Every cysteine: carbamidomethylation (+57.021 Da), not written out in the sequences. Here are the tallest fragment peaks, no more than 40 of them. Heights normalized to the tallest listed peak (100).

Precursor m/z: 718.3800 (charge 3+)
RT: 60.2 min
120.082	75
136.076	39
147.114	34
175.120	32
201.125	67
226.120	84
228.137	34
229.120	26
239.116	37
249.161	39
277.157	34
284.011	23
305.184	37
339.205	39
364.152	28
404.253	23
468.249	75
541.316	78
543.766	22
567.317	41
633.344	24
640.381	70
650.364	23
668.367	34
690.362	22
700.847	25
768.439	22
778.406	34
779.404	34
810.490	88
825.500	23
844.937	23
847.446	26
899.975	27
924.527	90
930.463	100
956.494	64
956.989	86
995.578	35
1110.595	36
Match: PQIEVTFDIDANGIVHVSAK (90%)
Formula: C96H153N25O31
Calculated monoisotopic mass: 2152.1164 Da
Explained intensity: 60%
Cleavages seen: 15 of 19
Species: Homo sapiens
Order not shown by the fragments: P1-Q2, F7-D8, G13-I14, S18-A19
Fragment ions: 930.463 is b8; 924.527 is y9; 810.490 is y8; 226.120 is b2; 541.316 is y5; 120.082 is imm(F); 468.249 is b4; 640.381 is y6; 201.125 is y2-NH3; 567.317 is b5; 339.205 is b3; 305.184 is y3; 1110.595 is y11; 995.578 is y10; 147.114 is y1; 668.367 is b6; 364.152 is internal TFD; 229.120 is internal EV; 404.253 is y4

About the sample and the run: The analysed material came from Homo sapiens. Precursor fragmentation: HCD.